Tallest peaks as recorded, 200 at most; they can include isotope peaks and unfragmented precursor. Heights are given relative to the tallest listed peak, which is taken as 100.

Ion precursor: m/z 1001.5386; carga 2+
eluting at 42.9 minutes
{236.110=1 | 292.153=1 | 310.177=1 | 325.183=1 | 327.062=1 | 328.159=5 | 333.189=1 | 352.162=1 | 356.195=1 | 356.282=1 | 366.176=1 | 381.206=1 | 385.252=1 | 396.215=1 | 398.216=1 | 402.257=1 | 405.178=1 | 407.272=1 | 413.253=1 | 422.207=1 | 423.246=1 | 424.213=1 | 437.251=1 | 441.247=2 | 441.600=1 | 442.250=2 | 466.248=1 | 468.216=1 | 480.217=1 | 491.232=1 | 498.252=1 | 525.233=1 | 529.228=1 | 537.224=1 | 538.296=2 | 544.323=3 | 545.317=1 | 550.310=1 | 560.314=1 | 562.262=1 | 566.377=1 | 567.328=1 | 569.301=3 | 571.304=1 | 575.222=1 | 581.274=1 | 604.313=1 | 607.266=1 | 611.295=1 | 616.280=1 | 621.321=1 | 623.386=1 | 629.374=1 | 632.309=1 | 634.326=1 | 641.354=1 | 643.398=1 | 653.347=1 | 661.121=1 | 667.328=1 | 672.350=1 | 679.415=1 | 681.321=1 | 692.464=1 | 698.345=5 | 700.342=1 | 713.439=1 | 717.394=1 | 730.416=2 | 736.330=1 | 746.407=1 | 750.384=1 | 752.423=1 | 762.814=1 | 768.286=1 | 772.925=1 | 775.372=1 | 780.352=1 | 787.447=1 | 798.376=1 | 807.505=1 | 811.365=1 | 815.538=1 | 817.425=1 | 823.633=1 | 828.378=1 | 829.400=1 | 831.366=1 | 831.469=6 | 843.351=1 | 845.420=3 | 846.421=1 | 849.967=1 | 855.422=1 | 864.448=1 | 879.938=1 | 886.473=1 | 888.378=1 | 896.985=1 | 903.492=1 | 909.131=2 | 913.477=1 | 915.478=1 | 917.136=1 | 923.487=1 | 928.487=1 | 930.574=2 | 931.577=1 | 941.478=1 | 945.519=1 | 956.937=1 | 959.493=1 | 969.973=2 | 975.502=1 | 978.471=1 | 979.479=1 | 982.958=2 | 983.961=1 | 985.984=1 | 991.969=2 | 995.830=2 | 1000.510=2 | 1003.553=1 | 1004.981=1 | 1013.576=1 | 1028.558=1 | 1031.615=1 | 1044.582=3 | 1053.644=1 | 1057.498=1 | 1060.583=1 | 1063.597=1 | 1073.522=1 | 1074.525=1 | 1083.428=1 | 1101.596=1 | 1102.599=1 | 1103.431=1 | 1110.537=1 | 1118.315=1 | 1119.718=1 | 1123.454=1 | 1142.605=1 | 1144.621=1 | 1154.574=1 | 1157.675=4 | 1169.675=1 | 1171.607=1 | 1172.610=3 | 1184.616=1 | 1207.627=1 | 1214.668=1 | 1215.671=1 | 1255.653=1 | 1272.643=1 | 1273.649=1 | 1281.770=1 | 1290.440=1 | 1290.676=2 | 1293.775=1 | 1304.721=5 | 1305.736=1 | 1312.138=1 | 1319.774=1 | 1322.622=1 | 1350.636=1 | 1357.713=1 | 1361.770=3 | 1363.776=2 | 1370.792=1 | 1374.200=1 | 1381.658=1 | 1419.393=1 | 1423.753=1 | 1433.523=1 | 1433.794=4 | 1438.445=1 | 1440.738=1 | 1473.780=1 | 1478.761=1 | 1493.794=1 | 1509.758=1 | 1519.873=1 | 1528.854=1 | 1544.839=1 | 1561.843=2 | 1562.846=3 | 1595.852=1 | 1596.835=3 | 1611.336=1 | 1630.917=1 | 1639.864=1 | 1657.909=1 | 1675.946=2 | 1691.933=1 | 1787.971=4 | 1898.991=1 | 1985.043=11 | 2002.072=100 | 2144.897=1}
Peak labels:
| m/z | ion |
|---|---|
| 407.272 | y(3) +LFK |
| 544.323 | y(4) +H |
| 643.398 | y(5) +V |
| 730.416 | y(6) +S |
| 831.469 | y(7) +T |
| 1044.582 | y(9) +NV |
| 1157.675 | y(10) +L |
| 1304.721 | y(11) +F |
| 1433.794 | y(12) +E |
| 717.394 | y(12)++ |
| 1561.843 | y(13) +Q |
| 328.159 | b(3) +[Carbamidomethyl]-GVN |
| 441.247 | b(4) +L |
| 569.301 | b(5) +Q |
| 698.345 | b(6) +E |
| 845.420 | b(7) +F |
| 1171.607 | b(10) +LNV |
| 1272.643 | b(11) +T |
| 928.487 | b(16)++ |
| 1657.909 | y(14)-NH3 |
| 886.473 | y(15)-NH3++ |
| 424.213 | b(4)-NH3 |
| 681.321 | b(6)-NH3 |
| 828.378 | b(7)-NH3 |
| 941.478 | b(8)-NH3 |
| 1154.574 | b(10)-NH3 |
| 1255.653 | b(11)-NH3 |
| 1440.738 | b(13)-H2O |
| 413.253 | a(4) |
| 2002.072 | prec |
| 356.195 | int. NLQ |
| 398.216 | int. HLF |
| 405.178 | int. QEF |
| 437.251 | int. SVHL |
| 846.421 | b(7) isotope |
| 1562.846 | y(13) isotope |
Proposed sequence: [Carbamidomethyl]-GVNLQEFLNVTSVHLFK
How sure: 65%
Runners-up: none in contention

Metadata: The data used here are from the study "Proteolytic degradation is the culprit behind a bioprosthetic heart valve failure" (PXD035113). In terms of species, the sample is from Homo sapiens. Digestion was done with trypsin. Run on maXis.